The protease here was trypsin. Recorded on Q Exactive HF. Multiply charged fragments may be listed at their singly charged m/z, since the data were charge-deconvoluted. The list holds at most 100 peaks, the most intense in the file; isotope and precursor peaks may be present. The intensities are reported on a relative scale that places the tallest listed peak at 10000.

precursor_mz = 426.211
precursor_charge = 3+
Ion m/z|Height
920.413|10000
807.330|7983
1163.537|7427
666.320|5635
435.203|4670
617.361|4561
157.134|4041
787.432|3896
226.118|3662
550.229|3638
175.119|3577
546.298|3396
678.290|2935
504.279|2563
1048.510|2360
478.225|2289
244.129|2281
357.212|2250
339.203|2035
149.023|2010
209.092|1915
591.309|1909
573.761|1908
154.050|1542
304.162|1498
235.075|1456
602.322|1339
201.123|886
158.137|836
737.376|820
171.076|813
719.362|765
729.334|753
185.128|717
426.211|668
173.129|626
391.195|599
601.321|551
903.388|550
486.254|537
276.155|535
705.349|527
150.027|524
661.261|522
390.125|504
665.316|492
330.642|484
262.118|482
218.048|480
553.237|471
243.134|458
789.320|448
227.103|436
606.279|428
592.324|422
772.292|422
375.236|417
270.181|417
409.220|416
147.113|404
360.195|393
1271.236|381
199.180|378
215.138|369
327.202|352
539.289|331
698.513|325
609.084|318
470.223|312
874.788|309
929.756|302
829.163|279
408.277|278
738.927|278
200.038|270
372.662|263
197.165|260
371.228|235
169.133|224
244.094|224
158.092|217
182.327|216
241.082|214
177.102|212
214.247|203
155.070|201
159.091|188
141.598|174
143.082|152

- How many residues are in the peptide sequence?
  Residue count: 10.

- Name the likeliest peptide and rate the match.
  * IDKLEQDMER - 99%

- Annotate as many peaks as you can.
  158.09,y(1)-NH3
175.12,y(1)
201.12,a(2)
215.14,LE-CO internal
243.13,LE internal
244.09,QD internal
244.13,DK internal
304.16,y(2)
330.64,y(5)-H2O^2+
339.20,b(3)-H2O
357.21,b(3)
371.23,KLE internal
426.21,parent^3+
435.20,y(3)
486.25,DKLE internal
550.23,y(4)
573.76,y(9)-NH3^2+
661.26,y(5)-NH3
678.29,y(5)
789.32,y(6)-H2O
807.33,y(6)
903.39,y(7)-NH3
920.41,y(7)
1048.51,y(8)
1163.54,y(9)

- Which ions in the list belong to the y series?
  y1, y2, y3, y4, y5, y6, y7, y8 and y9.

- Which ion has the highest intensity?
  m/z 920.413 = y(7); the last 7 residues (LEQDMER), charge 1+.

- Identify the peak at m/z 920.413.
  The ion y(7) gives the peak at m/z 920.413; it corresponds to the last 7 residues (LEQDMER), charge 1+.

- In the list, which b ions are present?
  b3.